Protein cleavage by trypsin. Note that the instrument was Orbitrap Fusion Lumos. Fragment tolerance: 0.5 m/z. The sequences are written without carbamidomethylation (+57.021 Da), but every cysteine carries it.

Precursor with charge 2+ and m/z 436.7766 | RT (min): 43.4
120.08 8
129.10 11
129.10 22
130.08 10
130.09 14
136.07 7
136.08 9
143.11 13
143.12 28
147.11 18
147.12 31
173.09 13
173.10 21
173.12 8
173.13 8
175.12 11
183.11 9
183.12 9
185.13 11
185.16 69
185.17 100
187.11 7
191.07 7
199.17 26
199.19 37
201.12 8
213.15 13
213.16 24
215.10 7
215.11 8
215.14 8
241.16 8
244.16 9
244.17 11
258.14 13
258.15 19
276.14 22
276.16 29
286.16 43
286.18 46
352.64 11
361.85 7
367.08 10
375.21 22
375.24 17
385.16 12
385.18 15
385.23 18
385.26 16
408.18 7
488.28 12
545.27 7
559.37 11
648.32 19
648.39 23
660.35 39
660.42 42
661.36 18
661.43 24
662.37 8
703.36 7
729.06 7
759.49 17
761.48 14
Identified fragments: 147.12 y1 +K, 276.16 y2 +E, 375.21 y3 +V, 488.28 y4 +L, 559.37 y5 +A, 660.42 y6 +T, 759.49 y7 +V, 213.16 b2 +IV, 385.23 b4 +TA, 129.10 y1-H2O, 258.15 y2-H2O, 185.17 a2, 286.18 a3, 661.36 y6 iso1
Sequences that fit: {"IVTALVEK": 0.50, "LVTALVEK": 0.50}
Observed mass: 871.539 Da